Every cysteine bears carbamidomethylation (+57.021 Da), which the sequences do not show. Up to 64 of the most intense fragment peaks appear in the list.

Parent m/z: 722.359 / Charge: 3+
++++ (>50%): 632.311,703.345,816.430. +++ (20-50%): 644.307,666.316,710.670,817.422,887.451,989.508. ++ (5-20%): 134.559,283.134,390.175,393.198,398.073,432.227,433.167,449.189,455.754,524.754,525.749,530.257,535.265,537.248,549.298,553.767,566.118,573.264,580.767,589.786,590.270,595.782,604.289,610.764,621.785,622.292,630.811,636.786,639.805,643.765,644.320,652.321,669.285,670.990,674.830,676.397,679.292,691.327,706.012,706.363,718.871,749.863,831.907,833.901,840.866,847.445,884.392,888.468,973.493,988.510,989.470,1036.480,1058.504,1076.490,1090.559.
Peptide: QRAVCM[Oxidation]LSNTTAIAEAWAR (confidence 0.80)
Observed mass: 2164.055 Da
Marked peaks: y3 at 432.227 | y5 at 632.311 | y6 at 703.345 | y7 at 816.430 | y8 at 887.451 | y9 at 988.510 | b9 at 1076.490 | b11++ at 639.805 | b15++ at 831.907 | b10-NH3++ at 580.767 | b12-H2O++ at 666.316

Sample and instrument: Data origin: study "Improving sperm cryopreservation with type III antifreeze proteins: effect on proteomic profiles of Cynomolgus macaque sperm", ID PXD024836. Sample conditions: organism: Macaca fascicularis; material: sperm. Protein cleavage by trypsin. The instrument in this experiment was timsTOF Pro.